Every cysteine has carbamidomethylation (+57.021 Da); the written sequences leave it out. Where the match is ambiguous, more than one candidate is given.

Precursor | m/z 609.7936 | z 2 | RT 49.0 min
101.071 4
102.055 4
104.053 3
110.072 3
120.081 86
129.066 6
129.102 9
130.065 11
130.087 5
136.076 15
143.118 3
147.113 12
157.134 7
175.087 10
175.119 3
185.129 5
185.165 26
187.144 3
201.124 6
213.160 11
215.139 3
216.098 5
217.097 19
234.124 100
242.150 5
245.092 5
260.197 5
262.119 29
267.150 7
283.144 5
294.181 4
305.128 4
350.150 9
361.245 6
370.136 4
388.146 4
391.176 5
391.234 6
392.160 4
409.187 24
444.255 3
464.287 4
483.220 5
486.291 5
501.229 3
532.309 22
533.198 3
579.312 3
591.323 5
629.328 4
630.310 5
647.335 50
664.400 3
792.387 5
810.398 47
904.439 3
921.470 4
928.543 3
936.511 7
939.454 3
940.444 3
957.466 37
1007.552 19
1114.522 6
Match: NFFYDGNTLK - 0.99
Share of listed intensity explained: 67%
Bond coverage: 7 of 9
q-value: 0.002
Neutral mass: 1217.573 Da
Order not shown by the fragments: N1-F2, G6-N7
Annotation: {"147.113": "y(1)", "260.197": "y(2)", "361.245": "y(3)", "532.309": "y(5)", "647.335": "y(6)", "810.398": "y(7)", "957.466": "y(8)", "262.119": "b(2)", "409.187": "b(3)", "129.102": "y(1)-H2O", "130.087": "y(1)-NH3", "629.328": "y(6)-H2O", "630.310": "y(6)-NH3", "792.387": "y(7)-H2O", "939.454": "y(8)-H2O", "940.444": "y(8)-NH3", "245.092": "b(2)-NH3", "391.176": "b(3)-H2O", "392.160": "b(3)-NH3", "234.124": "a(2)", "187.144": "internal TL-CO", "215.139": "internal TL", "216.098": "internal NT", "388.146": "internal DGNT", "120.081": "immonium F", "136.076": "immonium Y"}

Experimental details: The digest was prepared with trypsin. Spectrometer: Q Exactive HF.